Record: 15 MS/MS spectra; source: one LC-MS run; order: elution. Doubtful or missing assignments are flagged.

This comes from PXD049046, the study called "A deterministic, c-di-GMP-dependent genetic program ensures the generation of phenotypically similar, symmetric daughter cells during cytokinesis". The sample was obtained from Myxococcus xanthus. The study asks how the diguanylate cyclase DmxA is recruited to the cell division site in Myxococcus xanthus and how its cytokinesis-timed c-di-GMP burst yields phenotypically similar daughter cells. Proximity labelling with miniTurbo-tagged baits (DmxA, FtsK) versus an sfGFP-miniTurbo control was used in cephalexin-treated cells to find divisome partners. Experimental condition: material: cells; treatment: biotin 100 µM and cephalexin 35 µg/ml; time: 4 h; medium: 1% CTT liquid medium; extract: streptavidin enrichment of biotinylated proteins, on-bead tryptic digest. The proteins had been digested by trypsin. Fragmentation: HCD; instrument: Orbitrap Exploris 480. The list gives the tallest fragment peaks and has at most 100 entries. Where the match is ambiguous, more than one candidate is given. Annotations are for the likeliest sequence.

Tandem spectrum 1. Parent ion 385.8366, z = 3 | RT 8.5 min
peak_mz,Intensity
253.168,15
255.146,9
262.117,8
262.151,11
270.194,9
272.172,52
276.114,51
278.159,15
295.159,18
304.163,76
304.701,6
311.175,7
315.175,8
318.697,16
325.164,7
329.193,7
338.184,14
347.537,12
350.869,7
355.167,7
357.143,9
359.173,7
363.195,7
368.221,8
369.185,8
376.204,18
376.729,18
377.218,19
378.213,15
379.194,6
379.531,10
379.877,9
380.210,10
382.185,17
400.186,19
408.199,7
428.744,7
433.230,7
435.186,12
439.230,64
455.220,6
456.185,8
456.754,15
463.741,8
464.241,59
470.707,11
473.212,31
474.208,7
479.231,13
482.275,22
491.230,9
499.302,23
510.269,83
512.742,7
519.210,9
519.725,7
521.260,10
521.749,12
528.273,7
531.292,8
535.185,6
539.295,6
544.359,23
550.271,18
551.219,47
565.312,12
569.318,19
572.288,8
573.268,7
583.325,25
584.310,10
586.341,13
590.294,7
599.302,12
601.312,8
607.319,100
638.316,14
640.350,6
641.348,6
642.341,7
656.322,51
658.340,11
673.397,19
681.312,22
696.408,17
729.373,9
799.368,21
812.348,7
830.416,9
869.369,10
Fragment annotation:
mz,ion
435.186,y(7)^2
470.707,y(8)^2
519.210,y(9)-NH3^2
550.271,y(4)
681.312,y(5)
812.348,y(6)
869.369,y(7)
Candidate: TNAGMMDC(cam)KK (fairly high)
Chemical formula: C44H78N14O16S3
Explained intensity: 6%
Cleavages seen: 5 of 9
Order taken from the database: T1-N2, D7-K10

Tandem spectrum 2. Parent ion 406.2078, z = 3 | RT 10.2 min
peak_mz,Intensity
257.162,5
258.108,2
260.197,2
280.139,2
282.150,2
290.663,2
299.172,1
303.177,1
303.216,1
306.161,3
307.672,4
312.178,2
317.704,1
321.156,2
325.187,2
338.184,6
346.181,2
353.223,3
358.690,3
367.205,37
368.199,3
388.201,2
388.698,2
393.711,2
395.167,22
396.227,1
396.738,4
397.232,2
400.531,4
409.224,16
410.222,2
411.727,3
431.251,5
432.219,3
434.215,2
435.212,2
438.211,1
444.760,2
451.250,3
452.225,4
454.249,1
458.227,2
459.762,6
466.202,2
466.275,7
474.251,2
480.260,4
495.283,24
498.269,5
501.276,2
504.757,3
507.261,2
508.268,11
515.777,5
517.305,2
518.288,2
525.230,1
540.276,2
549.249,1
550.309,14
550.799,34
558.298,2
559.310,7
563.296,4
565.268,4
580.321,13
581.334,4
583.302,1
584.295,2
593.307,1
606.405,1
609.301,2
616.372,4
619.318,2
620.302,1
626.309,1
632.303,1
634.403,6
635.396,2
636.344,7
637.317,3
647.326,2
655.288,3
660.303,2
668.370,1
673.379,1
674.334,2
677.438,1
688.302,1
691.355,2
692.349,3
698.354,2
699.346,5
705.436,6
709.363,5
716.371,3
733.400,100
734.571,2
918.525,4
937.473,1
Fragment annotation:
mz,ion
280.139,b(3)
282.150,y(4)-NH3^2
290.663,y(4)^2
303.216,y(2)
346.181,y(5)-H2O^2
395.167,b(4)
400.531,prec-NH3^3
411.727,y(6)^2
466.275,y(3)
504.757,y(8)^2
540.276,y(9)^2
563.296,y(4)-NH3
580.321,y(4)
691.355,y(5)-H2O
709.363,y(5)
937.473,y(7)
Candidate: HAADLENYRK (high)
Chemical formula: C52H81N17O17
Explained intensity: 15%
Cleavages seen: 8 of 9
Order taken from the database: R9-K10

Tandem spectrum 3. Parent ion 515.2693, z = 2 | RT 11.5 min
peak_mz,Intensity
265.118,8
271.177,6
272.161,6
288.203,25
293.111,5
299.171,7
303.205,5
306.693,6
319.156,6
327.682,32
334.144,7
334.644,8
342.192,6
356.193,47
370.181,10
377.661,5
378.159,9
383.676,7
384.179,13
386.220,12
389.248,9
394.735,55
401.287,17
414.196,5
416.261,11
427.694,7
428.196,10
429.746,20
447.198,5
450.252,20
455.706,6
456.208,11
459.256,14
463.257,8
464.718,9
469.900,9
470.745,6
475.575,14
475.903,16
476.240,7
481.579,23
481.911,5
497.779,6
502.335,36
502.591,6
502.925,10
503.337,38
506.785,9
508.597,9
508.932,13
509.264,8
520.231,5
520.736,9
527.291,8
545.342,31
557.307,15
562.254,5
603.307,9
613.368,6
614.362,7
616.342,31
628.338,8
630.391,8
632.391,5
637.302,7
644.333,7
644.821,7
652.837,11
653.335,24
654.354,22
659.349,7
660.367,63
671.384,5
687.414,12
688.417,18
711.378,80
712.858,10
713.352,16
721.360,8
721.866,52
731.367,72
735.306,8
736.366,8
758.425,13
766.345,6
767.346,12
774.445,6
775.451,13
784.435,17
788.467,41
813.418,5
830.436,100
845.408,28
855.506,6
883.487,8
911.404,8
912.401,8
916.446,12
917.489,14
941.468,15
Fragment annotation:
mz,ion
271.177,y(2)-NH3
288.203,y(2)
356.193,b(4)
603.307,y(5)
845.408,y(8)
916.446,y(9)
Candidate: LAGNADEAIR (medium) or LANGADEAIR (very low)
Apparently also in the isolation window: VHRDEESGQTIIR [z=3] - y(3) 401.287, y(4) 502.335, y(5) 630.391, b(5) 637.302, y(6) 687.414, b(6) 766.345, y(7) 774.445

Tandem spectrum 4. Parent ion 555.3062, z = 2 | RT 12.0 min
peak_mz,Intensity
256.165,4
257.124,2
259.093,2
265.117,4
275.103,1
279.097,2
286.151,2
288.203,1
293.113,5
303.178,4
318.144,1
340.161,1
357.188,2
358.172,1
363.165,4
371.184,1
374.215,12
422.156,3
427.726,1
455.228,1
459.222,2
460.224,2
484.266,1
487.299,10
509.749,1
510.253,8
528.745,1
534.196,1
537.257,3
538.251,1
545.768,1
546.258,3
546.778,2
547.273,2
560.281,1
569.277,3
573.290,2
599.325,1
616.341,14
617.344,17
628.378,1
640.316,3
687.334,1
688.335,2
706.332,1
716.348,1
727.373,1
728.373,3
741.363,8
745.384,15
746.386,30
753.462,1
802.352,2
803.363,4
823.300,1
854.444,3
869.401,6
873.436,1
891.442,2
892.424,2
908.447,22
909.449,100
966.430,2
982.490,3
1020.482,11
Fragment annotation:
mz,ion
256.165,b(3)
286.151,y(2)-H2O
357.188,y(3)-H2O
358.172,y(3)-NH3
371.184,y(7)^2
427.726,y(8)^2
484.266,y(9)^2
569.277,y(5)
640.316,y(6)
741.363,y(7)
854.444,y(8)
Candidate: AALLTAGHAER (fairly high)
Chemical formula: C47H80N16O15
Explained intensity: 8%
Cleavages seen: 5 of 10
Order taken from the database: G7-R11
Apparently also in the isolation window: AQYEEIAQR [z=2] - y(2) 303.178, b(3) 363.165, y(3) 374.215, y(4) 487.299, y(5) 616.341, y(6) 745.384, y(7) 908.447

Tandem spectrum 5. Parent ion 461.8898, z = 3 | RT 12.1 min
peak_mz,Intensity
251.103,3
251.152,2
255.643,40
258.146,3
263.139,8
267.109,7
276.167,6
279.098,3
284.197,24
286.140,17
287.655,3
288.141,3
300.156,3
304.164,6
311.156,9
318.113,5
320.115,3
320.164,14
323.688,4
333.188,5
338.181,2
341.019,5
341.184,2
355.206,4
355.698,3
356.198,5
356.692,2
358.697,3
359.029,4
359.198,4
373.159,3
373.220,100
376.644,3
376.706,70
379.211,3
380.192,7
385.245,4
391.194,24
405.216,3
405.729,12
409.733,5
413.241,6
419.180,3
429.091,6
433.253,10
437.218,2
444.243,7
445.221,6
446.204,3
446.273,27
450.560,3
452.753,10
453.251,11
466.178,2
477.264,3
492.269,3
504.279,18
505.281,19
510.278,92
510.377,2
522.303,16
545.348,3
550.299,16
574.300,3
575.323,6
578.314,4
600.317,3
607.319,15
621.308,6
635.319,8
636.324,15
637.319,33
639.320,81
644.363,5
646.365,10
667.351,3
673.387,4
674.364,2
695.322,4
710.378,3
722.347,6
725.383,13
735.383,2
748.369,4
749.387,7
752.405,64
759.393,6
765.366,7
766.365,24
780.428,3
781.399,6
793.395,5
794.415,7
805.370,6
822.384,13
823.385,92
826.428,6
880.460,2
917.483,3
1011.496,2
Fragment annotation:
mz,ion
258.146,y(2)-H2O
391.194,y(6)^2
600.317,y(5)-H2O
781.399,y(6)
805.370,b(8)-H2O
880.460,y(7)
1011.496,y(8)
Candidate: TAAEMVYGREEK (fairly high)
Chemical formula: C58H94N16O21S
Explained intensity: 4%
Cleavages seen: 3 of 11
Order taken from the database: T1-E4, Y7-K12
Apparently also in the isolation window: GLLEHPTR [z=2] - y(2) 276.167, b(3) 284.197, y(3) 373.220, b(4) 413.241, y(4) 510.278, b(5) 550.299, y(5) 639.320, y(6) 752.405

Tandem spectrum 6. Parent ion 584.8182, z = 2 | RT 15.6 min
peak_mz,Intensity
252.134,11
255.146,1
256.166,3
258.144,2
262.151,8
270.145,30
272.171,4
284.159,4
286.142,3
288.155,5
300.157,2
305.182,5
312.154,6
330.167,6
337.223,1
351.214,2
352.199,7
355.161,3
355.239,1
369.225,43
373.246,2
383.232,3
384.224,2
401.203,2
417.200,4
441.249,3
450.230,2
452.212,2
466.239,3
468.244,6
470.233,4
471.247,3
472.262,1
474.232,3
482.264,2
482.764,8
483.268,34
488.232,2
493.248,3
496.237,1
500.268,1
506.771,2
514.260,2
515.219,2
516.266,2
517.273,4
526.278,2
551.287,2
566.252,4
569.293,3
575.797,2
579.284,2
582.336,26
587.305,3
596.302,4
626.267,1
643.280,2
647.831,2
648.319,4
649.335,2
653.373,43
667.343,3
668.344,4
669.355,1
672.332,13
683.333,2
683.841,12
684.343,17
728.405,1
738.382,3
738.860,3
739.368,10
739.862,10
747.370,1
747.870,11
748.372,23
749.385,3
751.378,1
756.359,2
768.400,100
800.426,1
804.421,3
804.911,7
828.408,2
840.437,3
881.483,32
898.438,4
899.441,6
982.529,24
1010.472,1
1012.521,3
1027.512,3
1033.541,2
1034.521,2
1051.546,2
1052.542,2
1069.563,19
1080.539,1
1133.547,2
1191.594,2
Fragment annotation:
mz,ion
255.146,y(2)-NH3
270.145,b(3)-H2O
272.171,y(2)
286.142,internal DAV
288.155,b(3)
300.157,internal LDA
312.154,internal TLD-H2O
330.167,internal TLD
351.214,y(3)-H2O
352.199,y(3)-NH3
369.225,y(3)
383.232,b(4)-H2O
401.203,internal TLDA
417.200,internal STLD
441.249,y(8)^2
466.239,y(4)-NH3
482.764,y(9)-H2O^2
483.268,y(4)
516.266,b(5)
526.278,y(10)-H2O^2
569.293,b(6)-H2O
582.336,y(5)
587.305,b(6)
653.373,y(6)
751.378,y(7)-NH3
768.400,y(7)
881.483,y(8)
982.529,y(9)
1051.546,y(10)-H2O
1052.542,y(10)-NH3
1069.563,y(10)
Candidate: VSTLDAVNPPR (high)
Chemical formula: C50H85N15O17
Explained intensity: 61%
Cleavages seen: 9 of 10
Order taken from the database: P10-R11
Apparently also in the isolation window: AAIQAGRDDLAAQYASK [z=3] - b(3) 256.166, y(3) 305.182, b(4) 384.224, y(4) 468.244, y(5) 596.302, y(6) 667.343, y(7) 738.382, b(9) 898.438

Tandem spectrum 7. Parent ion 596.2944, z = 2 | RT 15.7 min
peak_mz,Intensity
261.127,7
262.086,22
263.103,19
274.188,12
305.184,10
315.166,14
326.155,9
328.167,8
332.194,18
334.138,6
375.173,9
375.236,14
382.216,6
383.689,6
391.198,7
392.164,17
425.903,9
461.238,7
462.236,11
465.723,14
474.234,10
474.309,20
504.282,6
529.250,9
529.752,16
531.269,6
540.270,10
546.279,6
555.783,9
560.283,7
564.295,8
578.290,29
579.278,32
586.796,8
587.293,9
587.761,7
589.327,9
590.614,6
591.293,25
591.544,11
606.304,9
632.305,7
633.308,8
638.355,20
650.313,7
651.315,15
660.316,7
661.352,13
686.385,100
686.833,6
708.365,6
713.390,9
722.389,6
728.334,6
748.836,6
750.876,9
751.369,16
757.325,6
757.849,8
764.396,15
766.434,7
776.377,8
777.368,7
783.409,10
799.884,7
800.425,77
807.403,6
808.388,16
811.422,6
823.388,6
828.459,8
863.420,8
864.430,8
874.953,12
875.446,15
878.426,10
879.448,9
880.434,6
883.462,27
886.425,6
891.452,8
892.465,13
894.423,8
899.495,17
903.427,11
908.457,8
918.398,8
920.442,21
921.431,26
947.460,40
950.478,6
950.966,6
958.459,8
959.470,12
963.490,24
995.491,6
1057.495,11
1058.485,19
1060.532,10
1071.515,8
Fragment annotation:
mz,ion
274.188,y(2)
328.167,b(3)-CH4SO
375.236,y(3)
392.164,b(3)
465.723,y(8)-NH3^2
474.234,y(8)^2
474.309,y(4)
564.295,prec-CH4SO^2
587.293,prec-H2O^2
589.327,y(5)
686.385,y(6)
783.409,y(7)-NH3
800.425,y(7)
883.462,y(8)-CH4SO
918.398,b(8)
947.460,y(8)
1060.532,y(9)
Candidate: MLM(ox)NPDVTVR (high)
Chemical formula: C49H86N14O16S2
Explained intensity: 31%
Cleavages seen: 8 of 9
Order taken from the database: V9-R10
Apparently also in the isolation window: KDFATSIDKNTVHGSDSLENAK [z=4] - y(3) 332.194, b(3) 391.198, y(4) 461.238, b(4) 462.236, b(6) 650.313, y(6) 661.352, y(7) 776.377, b(8) 878.426, y(10) 1057.495

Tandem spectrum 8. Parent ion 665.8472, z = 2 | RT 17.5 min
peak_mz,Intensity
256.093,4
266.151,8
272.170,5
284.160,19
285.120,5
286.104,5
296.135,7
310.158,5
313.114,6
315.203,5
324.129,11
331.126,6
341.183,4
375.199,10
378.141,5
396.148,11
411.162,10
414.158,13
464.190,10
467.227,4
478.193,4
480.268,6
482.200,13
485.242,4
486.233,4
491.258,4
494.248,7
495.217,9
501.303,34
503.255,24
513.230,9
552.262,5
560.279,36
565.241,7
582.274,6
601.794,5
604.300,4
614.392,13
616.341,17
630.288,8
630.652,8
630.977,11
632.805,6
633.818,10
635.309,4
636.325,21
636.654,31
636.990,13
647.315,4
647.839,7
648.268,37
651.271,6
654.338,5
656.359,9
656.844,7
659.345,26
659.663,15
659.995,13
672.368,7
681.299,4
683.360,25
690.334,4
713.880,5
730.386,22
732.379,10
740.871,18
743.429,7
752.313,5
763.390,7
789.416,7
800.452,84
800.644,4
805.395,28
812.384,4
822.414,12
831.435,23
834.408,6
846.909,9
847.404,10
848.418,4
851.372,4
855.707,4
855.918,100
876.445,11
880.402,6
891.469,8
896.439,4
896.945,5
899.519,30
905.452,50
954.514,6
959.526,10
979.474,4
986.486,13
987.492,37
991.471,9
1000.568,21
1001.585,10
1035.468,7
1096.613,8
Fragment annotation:
mz,ion
313.114,b(4)-H2O
331.126,b(4)
414.158,b(5)-H2O
501.303,y(5)
513.230,b(6)-H2O
614.392,y(6)
656.844,prec-H2O^2
743.429,y(7)
800.452,y(8)
812.384,b(9)-H2O
899.519,y(9)
1000.568,y(10)
Candidate: GDGTTVGELPSVAK (fairly high)
Chemical formula: C56H95N15O22
Explained intensity: 19%
Cleavages seen: 6 of 13
Order taken from the database: G1-T4, P10-K14

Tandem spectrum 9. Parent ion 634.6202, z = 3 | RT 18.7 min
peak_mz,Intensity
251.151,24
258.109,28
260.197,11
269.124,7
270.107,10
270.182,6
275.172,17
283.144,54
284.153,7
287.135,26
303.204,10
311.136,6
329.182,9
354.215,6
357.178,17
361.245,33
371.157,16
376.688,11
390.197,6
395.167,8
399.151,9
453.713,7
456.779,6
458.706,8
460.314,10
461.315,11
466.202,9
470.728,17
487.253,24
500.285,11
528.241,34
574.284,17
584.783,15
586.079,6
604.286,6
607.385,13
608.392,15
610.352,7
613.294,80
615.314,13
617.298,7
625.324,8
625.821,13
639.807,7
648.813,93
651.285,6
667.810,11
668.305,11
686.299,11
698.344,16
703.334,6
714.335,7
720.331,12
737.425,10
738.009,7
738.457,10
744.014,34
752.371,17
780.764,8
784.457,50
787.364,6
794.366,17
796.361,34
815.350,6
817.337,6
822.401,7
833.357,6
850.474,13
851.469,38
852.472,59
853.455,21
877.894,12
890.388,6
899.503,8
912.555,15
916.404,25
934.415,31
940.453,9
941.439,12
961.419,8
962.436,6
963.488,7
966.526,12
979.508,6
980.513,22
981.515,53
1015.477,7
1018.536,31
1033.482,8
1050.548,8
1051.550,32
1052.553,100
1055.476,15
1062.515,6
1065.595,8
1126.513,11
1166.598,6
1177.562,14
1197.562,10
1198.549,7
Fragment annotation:
mz,ion
275.172,y(3)
283.144,a(2)
311.136,b(2)
390.197,y(4)
487.253,y(5)
574.284,y(6)
667.810,y(13)^2
703.334,y(14)^2
720.331,y(7)-NH3
787.364,y(16)-H2O^2
794.366,y(8)
796.361,y(16)^2
815.350,b(8)-H2O
833.357,b(8)
877.894,y(17)^2
941.439,y(9)
961.419,b(9)
1126.513,y(11)
1197.562,y(12)
Candidate: FYDAAHAGQFGYSPDAGK (high)
Chemical formula: C87H116N22O27
Explained intensity: 16%
Cleavages seen: 13 of 17
Order taken from the database: D3-A4, G11-Y12, A16-K18
Apparently also in the isolation window: TNAENEFVTIK [z=2] - y(2) 260.197, b(3) 287.135, y(3) 361.245, y(4) 460.314, y(5) 607.385, y(8) 979.508, y(9) 1050.548

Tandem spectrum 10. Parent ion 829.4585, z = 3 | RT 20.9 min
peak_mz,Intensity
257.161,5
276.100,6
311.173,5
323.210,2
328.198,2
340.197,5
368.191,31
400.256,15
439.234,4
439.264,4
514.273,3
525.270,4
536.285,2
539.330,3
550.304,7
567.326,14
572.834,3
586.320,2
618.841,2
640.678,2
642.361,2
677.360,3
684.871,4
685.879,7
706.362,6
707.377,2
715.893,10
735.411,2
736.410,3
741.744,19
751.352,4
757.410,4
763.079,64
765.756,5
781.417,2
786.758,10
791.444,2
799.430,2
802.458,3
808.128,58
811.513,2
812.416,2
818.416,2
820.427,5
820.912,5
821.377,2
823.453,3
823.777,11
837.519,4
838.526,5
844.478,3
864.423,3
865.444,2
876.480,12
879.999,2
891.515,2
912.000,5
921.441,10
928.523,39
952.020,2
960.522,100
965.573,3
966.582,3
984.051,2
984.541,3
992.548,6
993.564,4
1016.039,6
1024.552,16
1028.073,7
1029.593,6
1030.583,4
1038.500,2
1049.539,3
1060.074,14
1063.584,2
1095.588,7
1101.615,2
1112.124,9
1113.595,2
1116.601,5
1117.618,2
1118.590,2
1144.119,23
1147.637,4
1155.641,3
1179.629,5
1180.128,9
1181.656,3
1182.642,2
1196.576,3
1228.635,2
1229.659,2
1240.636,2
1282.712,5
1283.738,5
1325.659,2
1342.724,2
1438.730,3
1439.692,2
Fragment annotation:
mz,ion
311.173,internal APAA
368.191,internal PAAQ
439.264,b(5)
536.285,internal PAAQPA
539.330,a(6)
550.304,b(6)-NH3
567.326,b(6)
572.834,b(12)^2
642.361,y(6)-CH4SO
677.360,b(14)-NH3^2
685.879,b(14)^2
706.362,y(6)
735.411,b(8)
763.079,y(22)^3
786.758,y(23)^3
799.430,y(14)^2
808.128,prec-CH4SO^3
823.453,prec-H2O^3
823.777,prec-NH3^3
844.478,y(16)-CH4SO^2
876.480,y(16)^2
879.999,y(17)-CH4SO^2
912.000,y(17)^2
928.523,y(18)-CH4SO^2
952.020,y(18)-NH3^2
960.522,y(18)^2
992.548,y(19)-CH4SO^2
1016.039,y(19)-NH3^2
1024.552,y(19)^2
1028.073,y(20)-CH4SO^2
1030.583,b(21)-H2O^2
1060.074,y(20)^2
1063.584,y(21)-CH4SO^2
1095.588,y(21)^2
1112.124,y(22)-CH4SO^2
1116.601,y(10)
1144.119,y(22)^2
1147.637,b(23)-H2O^2
1179.629,y(23)^2
1180.128,y(23)^2 M+1
1181.656,y(11)-CH4SO
1228.635,y(11)-NH3
1325.659,y(12)-NH3
1342.724,y(12)
Candidate: KAPAAQPAPGVRPEPTVLPLSSM(ox)R (high)
Chemical formula: C109H184N32O32S
Explained intensity: 71%
Cleavages seen: 12 of 23
Order taken from the database: P9-G10, V11-R12, P13-E14, P15-L18, P19-R24
Apparently also in the isolation window: GM(ox)AVTNTGAPIQVPVGK [z=2] - b(3) 276.100, y(4) 400.256, y(8) 837.519, y(10) 965.573

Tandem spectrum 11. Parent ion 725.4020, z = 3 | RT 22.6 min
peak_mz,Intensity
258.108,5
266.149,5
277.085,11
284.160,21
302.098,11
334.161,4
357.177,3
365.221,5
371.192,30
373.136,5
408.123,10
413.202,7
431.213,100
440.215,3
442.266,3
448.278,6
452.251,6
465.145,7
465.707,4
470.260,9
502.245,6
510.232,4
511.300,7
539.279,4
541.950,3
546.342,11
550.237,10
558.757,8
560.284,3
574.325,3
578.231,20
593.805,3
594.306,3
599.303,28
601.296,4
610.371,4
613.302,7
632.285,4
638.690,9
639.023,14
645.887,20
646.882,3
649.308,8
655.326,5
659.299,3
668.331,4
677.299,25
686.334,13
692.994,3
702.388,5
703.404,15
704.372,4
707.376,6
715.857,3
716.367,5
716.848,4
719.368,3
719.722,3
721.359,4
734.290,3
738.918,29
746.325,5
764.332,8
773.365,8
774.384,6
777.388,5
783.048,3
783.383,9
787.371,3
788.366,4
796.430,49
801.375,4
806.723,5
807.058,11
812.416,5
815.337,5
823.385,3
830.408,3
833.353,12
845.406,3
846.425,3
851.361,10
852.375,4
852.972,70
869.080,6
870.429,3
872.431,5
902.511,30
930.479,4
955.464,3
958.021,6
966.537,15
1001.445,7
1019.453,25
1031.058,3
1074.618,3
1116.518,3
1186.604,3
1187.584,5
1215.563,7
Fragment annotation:
mz,ion
258.108,internal ADA
302.098,internal DAD
357.177,internal EQV
371.192,b(3)
373.136,internal DADA
442.266,a(4)
448.278,y(8)^2
452.251,b(4)-H2O
470.260,b(4)
546.342,y(10)^2
610.371,y(11)^2
645.887,y(12)^2
703.404,y(13)^2
719.722,prec-NH3^3
738.918,y(14)^2
796.430,y(15)^2
852.972,y(16)^2
902.511,y(17)^2
955.464,b(9)
958.021,y(18)-NH3^2
966.537,y(18)^2
1031.058,y(19)^2
Candidate: LEQVLDADAQPVPGRPLTVR (high)
Chemical formula: C95H160N28O30
Explained intensity: 36%
Cleavages seen: 11 of 19
Order taken from the database: P11-V12, P13-R20

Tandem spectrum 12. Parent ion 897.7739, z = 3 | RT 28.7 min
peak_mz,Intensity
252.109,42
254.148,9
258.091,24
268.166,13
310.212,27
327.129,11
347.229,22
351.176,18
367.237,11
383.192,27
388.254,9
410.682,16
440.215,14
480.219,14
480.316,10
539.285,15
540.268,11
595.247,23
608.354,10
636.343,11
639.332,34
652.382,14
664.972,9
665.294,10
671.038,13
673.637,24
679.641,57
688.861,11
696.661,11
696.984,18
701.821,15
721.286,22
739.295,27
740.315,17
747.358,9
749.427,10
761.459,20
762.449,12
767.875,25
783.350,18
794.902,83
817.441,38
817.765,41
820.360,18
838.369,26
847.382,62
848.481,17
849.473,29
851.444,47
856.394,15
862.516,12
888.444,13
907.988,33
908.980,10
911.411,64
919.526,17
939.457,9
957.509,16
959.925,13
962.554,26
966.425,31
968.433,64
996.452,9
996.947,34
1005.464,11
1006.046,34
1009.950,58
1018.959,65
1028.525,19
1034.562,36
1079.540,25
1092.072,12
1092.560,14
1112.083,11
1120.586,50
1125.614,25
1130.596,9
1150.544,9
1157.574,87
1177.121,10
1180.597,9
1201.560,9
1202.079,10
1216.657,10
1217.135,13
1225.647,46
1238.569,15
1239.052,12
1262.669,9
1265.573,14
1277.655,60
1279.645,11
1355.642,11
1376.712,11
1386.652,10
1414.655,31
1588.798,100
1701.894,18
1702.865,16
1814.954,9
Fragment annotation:
mz,ion
388.254,y(3)
639.332,y(11)^2
747.358,b(6)
761.459,y(6)
767.875,y(13)^2
848.481,y(7)
919.526,y(8)
1005.464,b(18)-H2O^2
1028.525,b(9)
1079.540,y(9)
1157.574,b(10)
1180.597,y(10)
1277.655,y(11)
1414.655,b(12)
Candidate: FAAWDRPLAEPC(cam)PTC(cam)ASPYLLQK (high)
Chemical formula: C122H183N31O34S2
Explained intensity: 16%
Cleavages seen: 10 of 22
Order taken from the database: F1-R6, P7-A9, P11-C12, P18-L20, L21-K23

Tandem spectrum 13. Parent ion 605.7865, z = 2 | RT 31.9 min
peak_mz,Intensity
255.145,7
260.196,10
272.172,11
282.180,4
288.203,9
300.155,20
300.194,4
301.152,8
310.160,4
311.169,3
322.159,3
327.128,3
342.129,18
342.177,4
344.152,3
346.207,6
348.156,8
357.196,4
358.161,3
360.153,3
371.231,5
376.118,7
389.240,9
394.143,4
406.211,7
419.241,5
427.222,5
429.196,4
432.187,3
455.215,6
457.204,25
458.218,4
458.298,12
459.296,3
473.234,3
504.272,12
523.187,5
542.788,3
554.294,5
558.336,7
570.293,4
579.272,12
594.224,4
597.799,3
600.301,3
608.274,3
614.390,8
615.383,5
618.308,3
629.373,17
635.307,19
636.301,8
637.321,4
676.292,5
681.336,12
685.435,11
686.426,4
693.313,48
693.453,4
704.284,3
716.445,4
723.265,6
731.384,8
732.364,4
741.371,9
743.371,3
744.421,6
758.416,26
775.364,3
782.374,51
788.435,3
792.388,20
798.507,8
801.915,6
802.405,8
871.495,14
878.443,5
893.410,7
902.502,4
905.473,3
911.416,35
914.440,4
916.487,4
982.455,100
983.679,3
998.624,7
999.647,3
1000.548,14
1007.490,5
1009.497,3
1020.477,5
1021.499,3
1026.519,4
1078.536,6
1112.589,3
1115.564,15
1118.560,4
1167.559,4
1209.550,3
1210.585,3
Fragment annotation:
mz,ion
260.196,y(2)
300.155,b(3)
348.156,internal AEF
358.161,internal DEL
371.231,y(3)-H2O
376.118,internal MDE
389.240,y(3)
394.143,internal FMD
429.196,b(4)
523.187,internal EFMD
635.307,y(5)
782.374,y(6)
893.410,y(7)-H2O
911.416,y(7)
982.455,y(8)
Candidate: DIAEFMDELK (high)
Chemical formula: C53H83N11O19S
Explained intensity: 33%
Cleavages seen: 6 of 9
Order taken from the database: D1-I2, M6-D7, L9-K10
Apparently also in the isolation window: ITNQPPFDLVNC(cam)FPR [z=3] - y(2) 272.172, y(3) 419.241, b(5) 554.294, y(4) 579.272, y(5) 693.313, b(9) 1026.519, y(9) 1167.559

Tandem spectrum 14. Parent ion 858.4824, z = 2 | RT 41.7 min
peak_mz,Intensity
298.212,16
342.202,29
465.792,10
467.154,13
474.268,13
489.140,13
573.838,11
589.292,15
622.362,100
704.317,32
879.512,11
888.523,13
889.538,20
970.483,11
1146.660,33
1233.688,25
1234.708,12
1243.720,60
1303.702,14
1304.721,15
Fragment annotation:
mz,ion
342.202,b(3)
573.838,y(10)^2
622.362,y(11)^2
879.512,y(7)
1146.660,y(10)
1243.720,y(11)
Candidate: VIEMPPGITFPLFVR (fairly high)
Chemical formula: C83H130N18O19S
Explained intensity: 52%
Cleavages seen: 4 of 14
Order taken from the database: V1-E3, P6-I8, T9-R15

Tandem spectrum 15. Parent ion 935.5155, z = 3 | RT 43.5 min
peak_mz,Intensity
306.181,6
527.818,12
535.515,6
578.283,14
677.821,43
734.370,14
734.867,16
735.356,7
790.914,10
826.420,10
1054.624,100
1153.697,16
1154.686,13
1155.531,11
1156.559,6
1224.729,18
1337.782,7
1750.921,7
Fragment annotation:
mz,ion
527.818,y(10)^2
578.283,b(12)^2
677.821,b(14)^2
734.370,b(15)^2
734.867,b(15)^2 M+1
790.914,b(16)^2
826.420,b(17)^2
1054.624,y(10)
1153.697,y(11)
1155.531,b(12)
1224.729,y(12)
1750.921,b(18)
Candidate: GVTHYEGSGPAVQALLAVPILEASGLVR (low)